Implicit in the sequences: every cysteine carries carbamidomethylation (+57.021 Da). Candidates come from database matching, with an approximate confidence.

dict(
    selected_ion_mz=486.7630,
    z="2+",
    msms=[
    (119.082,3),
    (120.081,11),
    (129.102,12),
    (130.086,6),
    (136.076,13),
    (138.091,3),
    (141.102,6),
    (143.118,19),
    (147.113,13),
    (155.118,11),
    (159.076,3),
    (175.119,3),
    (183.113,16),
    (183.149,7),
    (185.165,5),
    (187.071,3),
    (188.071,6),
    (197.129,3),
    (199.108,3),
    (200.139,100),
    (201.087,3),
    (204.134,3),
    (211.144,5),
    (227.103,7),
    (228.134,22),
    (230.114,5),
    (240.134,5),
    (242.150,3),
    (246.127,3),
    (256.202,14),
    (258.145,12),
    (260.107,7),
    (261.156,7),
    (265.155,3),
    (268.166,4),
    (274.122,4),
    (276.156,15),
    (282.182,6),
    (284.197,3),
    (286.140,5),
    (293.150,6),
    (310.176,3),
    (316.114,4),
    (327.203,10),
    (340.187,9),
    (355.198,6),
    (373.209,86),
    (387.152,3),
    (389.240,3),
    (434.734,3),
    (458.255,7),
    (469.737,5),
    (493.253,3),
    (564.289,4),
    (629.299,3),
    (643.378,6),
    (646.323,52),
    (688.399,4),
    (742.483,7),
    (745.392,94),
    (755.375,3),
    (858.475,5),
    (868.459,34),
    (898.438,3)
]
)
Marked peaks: 147.113 (y1 +K) | 276.156 (y2 +E) | 373.209 (y3 +P) | 646.323 (y5 +CL) | 745.392 (y6 +V) | 858.475 (y7 +L) | 228.134 (b2 +NL) | 327.203 (b3 +V) | 129.102 (y1-H2O) | 130.086 (y1-NH3) | 258.145 (y2-H2O) | 355.198 (y3-H2O) | 629.299 (y5-NH3) | 310.176 (b3-NH3) | 200.139 (a2) | 183.149 (internal LP-CO) | 199.108 (internal PE-CO) | 211.144 (internal LP) | 227.103 (internal PE) | 246.127 (internal CL-CO) | 260.107 (internal VC) | 274.122 (internal CL) | 340.187 (internal LPE)
Leading candidate: NLVCLPEK - 0.99
PTMs: only the fixed ones
Calculated mass: 971.5110 Da
Precursor neutral mass: 971.511 Da

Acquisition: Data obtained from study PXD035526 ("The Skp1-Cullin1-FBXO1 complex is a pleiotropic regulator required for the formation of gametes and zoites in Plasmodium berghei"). This one is from Plasmodium berghei anka. Recorded for this sample: strain: ANKA; extract: anti-HA co-immunoprecipitation.